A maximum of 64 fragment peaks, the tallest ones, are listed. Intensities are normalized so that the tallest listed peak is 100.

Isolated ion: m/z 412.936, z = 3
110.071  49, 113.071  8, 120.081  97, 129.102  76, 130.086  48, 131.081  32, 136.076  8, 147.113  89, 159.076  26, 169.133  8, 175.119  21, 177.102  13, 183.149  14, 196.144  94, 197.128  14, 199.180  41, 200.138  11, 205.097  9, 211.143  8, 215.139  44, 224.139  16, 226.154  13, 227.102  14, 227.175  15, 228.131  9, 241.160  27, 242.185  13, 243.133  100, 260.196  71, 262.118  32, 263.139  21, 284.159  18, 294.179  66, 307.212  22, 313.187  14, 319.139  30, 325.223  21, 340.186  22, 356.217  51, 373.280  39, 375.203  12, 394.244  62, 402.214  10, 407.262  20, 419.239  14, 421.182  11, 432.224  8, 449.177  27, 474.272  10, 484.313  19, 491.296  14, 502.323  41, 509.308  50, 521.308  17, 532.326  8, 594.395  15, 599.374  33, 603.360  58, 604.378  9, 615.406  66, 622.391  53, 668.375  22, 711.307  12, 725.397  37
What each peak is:
y1 +K: 147.11
y2 +L: 260.20
y3 +I: 373.28
y4 +E: 502.32
y5 +I: 615.41
b2 +KP: 226.15
b3 +V: 325.22
b5 +SP: 509.31
b6 +I: 622.39
y1-H2O: 129.10
y1-NH3: 130.09
y2-H2O: 242.19
y4-H2O: 484.31
b3-H2O: 307.21
b4-H2O: 394.24
b5-H2O: 491.30
b6-H2O: 604.38
a6: 594.40
precursor-NH3+++: 407.26
internal PVS: 284.16
internal IIE: 356.22
Putative peptide: KPVSPIIEILK 0.99
PTMs: none | Formula: C59H105N13O15 | Calculated mass: 1235.7853 Da | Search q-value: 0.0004 | Order not fixed by the main ion series: K1-P2, S4-P5

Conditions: Species listed for the study: Spodoptera frugiperda and Trichoplusia ni. Experimental condition: strain: Sf21; material: cells; extract: tryptic peptides, high pH reversed-phase prefractionated; method: MaxQuant Andromeda peak list, HCD FTMS. Digestion enzyme: trypsin. Processing: isotope clusters collapsed and converted to charge 1; other peaks left as measured.